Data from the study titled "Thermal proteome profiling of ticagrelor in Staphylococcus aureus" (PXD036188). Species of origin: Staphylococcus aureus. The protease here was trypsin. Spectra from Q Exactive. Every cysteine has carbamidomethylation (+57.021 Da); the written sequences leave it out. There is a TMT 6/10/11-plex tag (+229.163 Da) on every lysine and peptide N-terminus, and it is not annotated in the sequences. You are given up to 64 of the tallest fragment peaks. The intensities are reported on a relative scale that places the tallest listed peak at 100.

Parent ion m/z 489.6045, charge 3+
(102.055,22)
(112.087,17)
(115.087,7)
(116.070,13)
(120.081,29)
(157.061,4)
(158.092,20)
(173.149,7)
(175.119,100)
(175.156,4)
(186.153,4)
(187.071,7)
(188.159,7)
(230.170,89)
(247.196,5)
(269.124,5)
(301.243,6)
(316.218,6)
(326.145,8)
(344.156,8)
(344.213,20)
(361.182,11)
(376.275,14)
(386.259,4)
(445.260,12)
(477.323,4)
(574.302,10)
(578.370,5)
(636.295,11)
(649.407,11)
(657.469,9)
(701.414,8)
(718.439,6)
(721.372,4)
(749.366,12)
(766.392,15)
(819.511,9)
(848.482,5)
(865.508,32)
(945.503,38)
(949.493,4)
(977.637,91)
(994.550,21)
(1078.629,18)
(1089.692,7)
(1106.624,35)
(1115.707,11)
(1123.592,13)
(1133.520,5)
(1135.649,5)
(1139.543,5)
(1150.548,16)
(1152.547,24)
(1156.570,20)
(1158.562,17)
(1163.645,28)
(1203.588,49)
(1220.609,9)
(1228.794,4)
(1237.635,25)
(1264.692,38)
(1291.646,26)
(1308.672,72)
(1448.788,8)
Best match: NEEFKGER (99%)
Molecular formula: C58[13C]8H105N15[15N]2O20
Calculated monoisotopic mass: 1465.7931 Da
Error: -1.0 ppm
Share of listed intensity explained: 46%
From protein: 2,3-bisphosphoglycerate-independent phosphoglycerate mutase (gpmI, P64269)
Protein positions: 343-350
Species: Staphylococcus aureus
Precursor neutral mass: 1465.792 Da
Peak annotations: 175.12 y1, 230.17 whole tag, 1106.62 b5, 865.51 y5, 120.08 imm. F, 1163.65 b6, 102.06 imm. E, 994.55 y6, 344.21 b1, 158.09 y1-NH3, 1078.63 a5, 112.09 imm. R-NH3, 1123.59 y7, 445.26 a2, 749.37 b4, 361.18 y3, 574.30 a3, 701.41 y4-NH3, 344.16 y3-NH3, 718.44 y4, 316.22 a1, 1135.65 a6, 848.48 y5-NH3, 721.37 a4